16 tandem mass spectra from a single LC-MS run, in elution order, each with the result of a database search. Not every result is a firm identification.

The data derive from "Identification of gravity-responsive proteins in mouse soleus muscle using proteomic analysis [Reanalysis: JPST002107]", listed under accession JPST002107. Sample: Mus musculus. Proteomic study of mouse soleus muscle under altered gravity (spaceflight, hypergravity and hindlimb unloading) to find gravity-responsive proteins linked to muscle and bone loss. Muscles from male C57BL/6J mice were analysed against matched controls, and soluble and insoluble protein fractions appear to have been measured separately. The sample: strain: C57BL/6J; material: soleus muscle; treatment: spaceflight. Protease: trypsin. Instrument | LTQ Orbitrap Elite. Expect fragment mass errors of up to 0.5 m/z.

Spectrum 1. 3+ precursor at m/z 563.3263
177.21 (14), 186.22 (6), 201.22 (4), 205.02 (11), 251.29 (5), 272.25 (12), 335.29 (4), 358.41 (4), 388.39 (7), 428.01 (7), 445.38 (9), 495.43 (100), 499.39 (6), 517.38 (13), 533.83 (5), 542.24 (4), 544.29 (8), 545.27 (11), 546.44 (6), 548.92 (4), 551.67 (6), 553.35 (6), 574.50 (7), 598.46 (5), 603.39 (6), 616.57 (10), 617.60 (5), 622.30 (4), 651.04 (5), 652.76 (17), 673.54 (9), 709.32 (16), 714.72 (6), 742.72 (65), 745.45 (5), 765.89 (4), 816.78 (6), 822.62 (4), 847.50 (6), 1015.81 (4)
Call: TGLIK[Carbamidomethyl]GSGTAEVELKK, 60%; else something unlisted, 40%
Fragment matches:
  652.76 y12++
  709.32 y13++
  517.38 y4
  272.25 b3
  616.57 y5
  388.39 y3
  816.78 y7
  553.35 b5-NH3
  499.39 y4-H2O
  714.72 b7
  745.45 y6
  617.60 y5 iso1
  598.46 y5-H2O
  651.04 b13++
  765.89 y14++

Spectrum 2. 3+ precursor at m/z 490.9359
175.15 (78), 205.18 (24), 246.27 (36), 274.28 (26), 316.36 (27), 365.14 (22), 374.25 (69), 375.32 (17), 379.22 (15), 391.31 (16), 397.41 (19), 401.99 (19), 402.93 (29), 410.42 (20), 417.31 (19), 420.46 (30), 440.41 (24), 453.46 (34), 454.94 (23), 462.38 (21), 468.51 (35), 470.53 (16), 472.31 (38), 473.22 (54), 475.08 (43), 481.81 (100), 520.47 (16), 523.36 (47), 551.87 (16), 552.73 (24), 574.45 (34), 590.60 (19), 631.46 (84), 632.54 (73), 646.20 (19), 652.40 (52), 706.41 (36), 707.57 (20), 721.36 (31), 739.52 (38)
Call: GILAAD[Dehydrated]ESTGSIAKR, 40%; else GILAADE[Dehydrated]STGSIAKR, 20%; else GILAADES[Dehydrated]TGSIAKR, 10%; else GILAADEST[Dehydrated]GSIAKR, 10%; else something unlisted, 20%
Fragment matches for the first candidate:
  631.46 y6
  175.15 y1
  374.25 y3
  652.40 b7
  523.36 b6 or y10++
  475.08 y9++
  472.31 y14+++
  739.52 b8
  574.45 y5
  316.36 y6++
  440.41 b10-H2O++
  410.42 y8++
  375.32 y3 iso1

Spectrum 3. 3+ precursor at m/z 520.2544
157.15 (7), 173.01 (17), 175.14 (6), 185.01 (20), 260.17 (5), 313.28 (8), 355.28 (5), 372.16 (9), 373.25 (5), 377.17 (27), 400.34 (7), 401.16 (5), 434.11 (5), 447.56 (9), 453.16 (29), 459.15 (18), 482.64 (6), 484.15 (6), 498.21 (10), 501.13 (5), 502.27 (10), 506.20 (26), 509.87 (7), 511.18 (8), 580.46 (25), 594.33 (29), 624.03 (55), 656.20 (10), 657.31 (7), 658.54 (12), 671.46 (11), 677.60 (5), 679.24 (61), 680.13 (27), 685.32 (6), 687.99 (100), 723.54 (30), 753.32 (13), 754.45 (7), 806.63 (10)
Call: unassigned

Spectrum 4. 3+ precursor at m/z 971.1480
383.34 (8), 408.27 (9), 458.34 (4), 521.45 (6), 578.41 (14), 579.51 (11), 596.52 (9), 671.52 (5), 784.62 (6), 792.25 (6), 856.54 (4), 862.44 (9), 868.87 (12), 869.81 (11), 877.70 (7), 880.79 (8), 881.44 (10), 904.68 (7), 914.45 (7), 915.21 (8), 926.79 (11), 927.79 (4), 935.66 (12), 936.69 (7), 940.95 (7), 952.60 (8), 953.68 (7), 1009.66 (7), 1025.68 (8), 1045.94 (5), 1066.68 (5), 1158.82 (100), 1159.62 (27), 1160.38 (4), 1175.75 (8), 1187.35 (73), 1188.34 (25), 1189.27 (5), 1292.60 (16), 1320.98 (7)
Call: GLTGPIGP[Oxidation]P[Oxidation]GPAGAP[Oxidation]GDKGEAGPSGPP[Oxidation]GPTGAR, 20%; else GLTGPIGPP[Oxidation]GP[Oxidation]AGAP[Oxidation]GDKGEAGPSGPP[Oxidation]GPTGAR, 5%; else something unlisted, 75%
Fragment matches for the first candidate:
  1158.82 y26++
  1187.35 y27++
  1292.60 y29++
  578.41 b7-H2O
  868.87 y19++
  596.52 b7
  408.27 b5-H2O
  1175.75 b14
  904.68 y20++
  1320.98 y30++
  1009.66 y11
  521.45 b6-H2O
  671.52 y7
  1066.68 y12

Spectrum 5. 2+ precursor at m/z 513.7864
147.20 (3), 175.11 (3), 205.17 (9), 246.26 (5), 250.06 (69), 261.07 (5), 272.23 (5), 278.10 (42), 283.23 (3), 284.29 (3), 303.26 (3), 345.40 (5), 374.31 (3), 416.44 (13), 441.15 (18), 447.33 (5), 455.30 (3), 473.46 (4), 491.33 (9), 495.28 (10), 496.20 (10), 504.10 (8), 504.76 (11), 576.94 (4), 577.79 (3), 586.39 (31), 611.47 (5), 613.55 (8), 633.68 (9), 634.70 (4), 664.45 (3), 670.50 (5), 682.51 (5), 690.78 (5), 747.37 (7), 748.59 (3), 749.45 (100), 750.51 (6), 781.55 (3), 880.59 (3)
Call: [Carbamidomethyl]-GYYAVAVVK, 60%; else something unlisted, 40%
Fragment matches:
  749.45 y7
  250.06 a2
  278.10 b2
  586.39 y6
  441.15 b3
  416.44 y4
  504.76 parent-H2O++
  750.51 y7 iso1
  682.51 b6
  246.26 y2
  345.40 y3
  611.47 b5
  880.59 b8
  781.55 b7
  147.20 y1
  664.45 b6-H2O

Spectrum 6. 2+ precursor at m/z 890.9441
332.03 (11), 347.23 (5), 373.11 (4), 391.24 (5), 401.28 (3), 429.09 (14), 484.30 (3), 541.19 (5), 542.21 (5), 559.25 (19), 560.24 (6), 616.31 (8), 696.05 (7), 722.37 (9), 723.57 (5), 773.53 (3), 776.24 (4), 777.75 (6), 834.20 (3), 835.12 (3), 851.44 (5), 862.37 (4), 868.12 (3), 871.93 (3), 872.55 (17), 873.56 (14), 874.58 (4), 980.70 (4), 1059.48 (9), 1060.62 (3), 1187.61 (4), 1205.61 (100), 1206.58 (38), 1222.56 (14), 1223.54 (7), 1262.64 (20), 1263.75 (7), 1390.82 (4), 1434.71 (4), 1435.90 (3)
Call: unassigned

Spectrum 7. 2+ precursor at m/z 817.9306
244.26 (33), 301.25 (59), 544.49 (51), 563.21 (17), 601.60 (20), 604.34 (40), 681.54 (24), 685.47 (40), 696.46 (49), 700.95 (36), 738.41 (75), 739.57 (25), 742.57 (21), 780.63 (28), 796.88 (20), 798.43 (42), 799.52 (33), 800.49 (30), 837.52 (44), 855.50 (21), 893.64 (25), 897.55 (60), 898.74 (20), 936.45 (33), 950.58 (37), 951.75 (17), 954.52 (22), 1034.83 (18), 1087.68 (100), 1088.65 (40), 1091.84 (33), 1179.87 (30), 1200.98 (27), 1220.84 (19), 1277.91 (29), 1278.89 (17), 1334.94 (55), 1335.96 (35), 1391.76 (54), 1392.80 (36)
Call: YAAELHLVH[Carbamidomethyl]WNPK, 65%; else something unlisted, 35%
Fragment matches:
  1087.68 y8
  738.41 y5
  897.55 b8
  1391.76 b11
  544.49 y4 or y8++
  696.46 b11++
  837.52 y6
  798.43 b7
  1088.65 y8 iso1
  685.47 b6
  950.58 y7
  1392.80 b11 iso1
  700.95 y11++
  244.26 y2
  1277.91 b10
  780.63 b7-H2O
  739.57 y5 iso1
  898.74 b8 iso1
  951.75 y7 iso1
  1278.89 b10 iso1

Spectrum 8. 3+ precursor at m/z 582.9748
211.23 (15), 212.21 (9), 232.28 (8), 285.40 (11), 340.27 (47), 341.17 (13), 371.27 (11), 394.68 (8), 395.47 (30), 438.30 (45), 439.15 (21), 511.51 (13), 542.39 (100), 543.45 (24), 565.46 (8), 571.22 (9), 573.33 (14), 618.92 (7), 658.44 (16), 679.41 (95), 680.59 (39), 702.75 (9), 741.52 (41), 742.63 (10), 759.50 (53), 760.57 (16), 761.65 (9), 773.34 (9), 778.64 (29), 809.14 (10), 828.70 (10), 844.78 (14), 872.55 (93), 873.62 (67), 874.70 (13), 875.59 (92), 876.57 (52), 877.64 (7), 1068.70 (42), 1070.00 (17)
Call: ARPE[Carbamidomethyl]FTLPVHFYGR, 55%; else [Carbamidomethyl]-ARPEFTLPVHFYGR, 10%; else something unlisted, 35%
Fragment matches for the first candidate:
  542.39 y4
  679.41 y5
  872.55 b7
  875.59 y7
  873.62 b7 iso1
  759.50 b6
  876.57 y7 iso1
  340.27 y5++
  438.30 y7++
  1068.70 b9
  741.52 b6-H2O
  680.59 y5 iso1
  395.47 y3
  778.64 y6 or b13-NH3++
  543.45 y4 iso1
  658.44 b5
  211.23 b2-NH3
  511.51 b4
  742.63 b6-H2O iso1
  232.28 y2
  618.92 y10++

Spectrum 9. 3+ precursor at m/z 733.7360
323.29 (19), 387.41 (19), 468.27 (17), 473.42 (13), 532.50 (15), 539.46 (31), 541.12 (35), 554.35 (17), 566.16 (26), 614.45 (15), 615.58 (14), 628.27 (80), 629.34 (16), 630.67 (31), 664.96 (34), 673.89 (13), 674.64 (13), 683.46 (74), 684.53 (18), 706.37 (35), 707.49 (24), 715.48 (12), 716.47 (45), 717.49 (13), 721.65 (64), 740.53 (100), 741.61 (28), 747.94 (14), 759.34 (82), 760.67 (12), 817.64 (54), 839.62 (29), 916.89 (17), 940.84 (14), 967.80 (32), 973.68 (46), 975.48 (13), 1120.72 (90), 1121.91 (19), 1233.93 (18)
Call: [Carbamidomethyl]-GIHVEIPGAQAESLGPLQVAR, 20%; else GIH[Carbamidomethyl]VEIPGAQAESLGPLQVAR, 10%; else GIHVE[Carbamidomethyl]IPGAQAESLGPLQVAR, 5%; else something unlisted, 65%
Fragment matches for the first candidate:
  740.53 y7
  759.34 b15++
  683.46 y6
  721.65 b14-H2O++
  706.37 b6
  664.96 b13-H2O++
  630.67 b12++
  741.61 y7 iso1
  566.16 b11++
  684.53 y6 iso1
  673.89 b13++
  473.42 y4

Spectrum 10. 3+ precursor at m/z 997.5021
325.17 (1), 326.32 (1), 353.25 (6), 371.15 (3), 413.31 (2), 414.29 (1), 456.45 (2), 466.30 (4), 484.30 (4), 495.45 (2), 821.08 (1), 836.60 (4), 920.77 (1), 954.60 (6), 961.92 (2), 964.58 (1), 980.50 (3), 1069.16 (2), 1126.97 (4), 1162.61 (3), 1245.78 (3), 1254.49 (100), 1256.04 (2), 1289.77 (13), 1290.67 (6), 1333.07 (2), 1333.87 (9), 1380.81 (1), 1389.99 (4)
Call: VIISAPSADAPMFVMGVNH[Carbamidomethyl]EKYDNSLK, 10%; else VIISAPSADAPMFVMGVNHEK[Carbamidomethyl]YDNSLK, 5%; else VIISAPSADAPMFVM[Carbamidomethyl]GVNHEKYDNSLK, 5%; else VIISAPSADAPM[Carbamidomethyl]FVMGVNHEKYDNSLK, 5%; else something unlisted, 75%
Fragment matches for the first candidate:
  1254.49 y22++
  1289.77 y23++
  484.30 b5
  466.30 b5-H2O
  1389.99 y25++
  1069.16 y18++
  413.31 b4
  326.32 b3

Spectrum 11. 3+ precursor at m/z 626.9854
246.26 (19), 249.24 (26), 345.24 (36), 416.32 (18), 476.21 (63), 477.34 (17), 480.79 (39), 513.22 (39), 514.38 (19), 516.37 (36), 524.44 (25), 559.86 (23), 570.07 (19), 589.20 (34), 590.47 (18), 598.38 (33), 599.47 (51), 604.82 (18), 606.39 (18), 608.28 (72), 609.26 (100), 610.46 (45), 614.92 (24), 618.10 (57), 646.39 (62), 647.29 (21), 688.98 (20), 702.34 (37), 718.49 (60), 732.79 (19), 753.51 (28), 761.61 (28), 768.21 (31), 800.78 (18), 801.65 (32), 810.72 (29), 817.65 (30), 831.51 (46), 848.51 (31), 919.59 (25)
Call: RFDE[Carbamidomethyl]ILEASDGIMVAR, 55%; else [Carbamidomethyl]-RFDEILEASDGIMVAR, 10%; else RFD[Carbamidomethyl]EILEASDGIMVAR, 5%; else something unlisted, 30%
Fragment matches for the first candidate:
  476.21 y4
  646.39 y6
  718.49 b5
  831.51 b6
  480.79 b7++
  702.34 b12++
  345.24 y3
  516.37 b8++
  589.20 y5
  848.51 y8
  768.21 b13++
  817.65 b14++
  761.61 y7
  919.59 y9
  559.86 b9++
  647.29 y6 iso1
  246.26 y2
  416.32 b6++ or y8-NH3++
  477.34 y4 iso1

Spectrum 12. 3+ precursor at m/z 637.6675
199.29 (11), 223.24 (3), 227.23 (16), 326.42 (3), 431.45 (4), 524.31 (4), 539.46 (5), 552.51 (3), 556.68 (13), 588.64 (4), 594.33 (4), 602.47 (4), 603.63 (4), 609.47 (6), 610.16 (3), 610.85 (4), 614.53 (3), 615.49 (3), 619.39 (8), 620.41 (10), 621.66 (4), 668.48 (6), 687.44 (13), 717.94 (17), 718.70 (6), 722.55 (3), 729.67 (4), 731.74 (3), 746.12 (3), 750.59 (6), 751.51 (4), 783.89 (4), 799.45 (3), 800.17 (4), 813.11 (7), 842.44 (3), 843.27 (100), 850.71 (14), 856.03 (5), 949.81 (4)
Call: LLSYVDD[Carbamidomethyl]EAFIRDVAK, 20%; else LLSYVDDE[Carbamidomethyl]AFIRDVAK, 10%; else LLSYVDDEAFIRD[Carbamidomethyl]VAK, 5%; else something unlisted, 65%
Fragment matches for the first candidate:
  843.27 y14++
  717.94 y12++
  227.23 b2
  556.68 y14-H2O+++ or y14-NH3+++
  199.29 a2
  668.48 y11++
  610.85 y10++
  799.45 y13++

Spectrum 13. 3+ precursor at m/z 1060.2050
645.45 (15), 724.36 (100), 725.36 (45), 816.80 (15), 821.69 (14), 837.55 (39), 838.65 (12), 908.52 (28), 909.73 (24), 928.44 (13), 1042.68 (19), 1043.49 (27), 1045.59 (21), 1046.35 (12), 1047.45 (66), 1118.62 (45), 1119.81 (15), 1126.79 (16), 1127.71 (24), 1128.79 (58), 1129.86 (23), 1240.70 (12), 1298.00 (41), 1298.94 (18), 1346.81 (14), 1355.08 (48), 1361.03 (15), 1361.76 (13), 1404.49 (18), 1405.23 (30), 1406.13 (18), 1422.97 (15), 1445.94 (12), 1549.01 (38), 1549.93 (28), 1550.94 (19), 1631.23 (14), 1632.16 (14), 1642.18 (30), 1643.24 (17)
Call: TTGIVLDS[Dehydrated]GDGVTHNVPIYEGYALPHAIMR, 10%; else TTGIVLDSGD[Dehydrated]GVTHNVPIYEGYALPHAIMR, 10%; else TTGIVLD[Dehydrated]SGDGVTHNVPIYEGYALPHAIMR, 10%; else something unlisted, 70%
Fragment matches for the first candidate:
  724.36 y6
  1128.79 y10
  1298.00 y24++
  837.55 y7
  1549.01 b16
  908.52 y8
  1549.93 b16 iso1
  1129.86 y10 iso1
  1045.59 b21-H2O++
  838.65 y7 iso1

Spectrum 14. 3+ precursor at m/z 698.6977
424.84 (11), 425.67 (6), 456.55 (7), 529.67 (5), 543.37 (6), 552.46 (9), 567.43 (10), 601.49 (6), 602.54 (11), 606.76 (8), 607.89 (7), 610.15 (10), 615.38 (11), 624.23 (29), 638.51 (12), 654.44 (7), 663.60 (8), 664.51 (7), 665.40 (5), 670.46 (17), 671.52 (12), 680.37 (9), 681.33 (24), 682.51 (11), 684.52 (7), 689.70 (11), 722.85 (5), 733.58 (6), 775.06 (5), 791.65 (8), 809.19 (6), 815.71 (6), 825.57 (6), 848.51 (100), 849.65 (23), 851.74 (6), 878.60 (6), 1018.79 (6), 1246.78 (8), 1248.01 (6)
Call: [Carbamyl]-NKTWKFVEGLPINDFSR, 15%; else NKTWK[Carbamyl]FVEGLPINDFSR, 15%; else something unlisted, 70%
Fragment matches for the first candidate:
  848.51 y7 or b6
  624.23 b10++ or y11++
  638.51 y5
  424.84 b6++ or y7++
  567.43 b9++
  1246.78 y11 or b10
  663.60 b11-H2O++
  684.52 b5-NH3

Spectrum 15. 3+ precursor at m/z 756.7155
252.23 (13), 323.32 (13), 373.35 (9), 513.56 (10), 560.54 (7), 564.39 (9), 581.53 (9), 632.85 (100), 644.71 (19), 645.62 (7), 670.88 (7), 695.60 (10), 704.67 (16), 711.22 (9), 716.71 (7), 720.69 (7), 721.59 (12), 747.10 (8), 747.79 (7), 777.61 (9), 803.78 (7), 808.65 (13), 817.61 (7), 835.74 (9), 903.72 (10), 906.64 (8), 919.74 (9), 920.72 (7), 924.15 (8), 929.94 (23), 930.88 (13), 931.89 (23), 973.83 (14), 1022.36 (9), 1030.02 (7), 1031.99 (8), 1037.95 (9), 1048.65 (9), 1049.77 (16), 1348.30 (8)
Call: [Carbamyl]-AHAVAQVDAWQQLQTFFHK, 85%; else something unlisted, 15%
Protein match: Acyl-coenzyme A thioesterase 2, mitochondrial (Acot2, Q9QYR9)
Protein positions: 429-447
Fragment matches:
  973.83 y16++
  323.32 b3
  252.23 b2
  903.72 y7-NH3
  1048.65 y8
  919.74 b16++
  835.74 b8
  906.64 b9
  924.15 y15++
  817.61 b8-H2O
  560.54 y4-H2O
  720.69 b7

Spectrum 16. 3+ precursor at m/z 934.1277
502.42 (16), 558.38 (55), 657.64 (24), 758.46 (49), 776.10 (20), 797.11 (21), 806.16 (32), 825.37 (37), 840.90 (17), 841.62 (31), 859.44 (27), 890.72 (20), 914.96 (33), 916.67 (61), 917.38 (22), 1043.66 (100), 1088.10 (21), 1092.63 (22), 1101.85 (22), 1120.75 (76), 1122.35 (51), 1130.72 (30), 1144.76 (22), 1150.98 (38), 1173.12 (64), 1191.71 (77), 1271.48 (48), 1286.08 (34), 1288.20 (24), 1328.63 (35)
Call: [Carbamidomethyl]-DATNVGDEGGFAPNILENNEALELLK, 35%; else something unlisted, 65%
Fragment matches:
  1043.66 y9
  1191.71 b12
  1120.75 b11
  916.67 b9
  558.38 b5
  1122.35 y21++
  758.46 b15++
  1271.48 b24++
  1286.08 y11
  914.96 y16++
  859.44 b8
  1092.63 a11
  840.90 y15++
  502.42 y4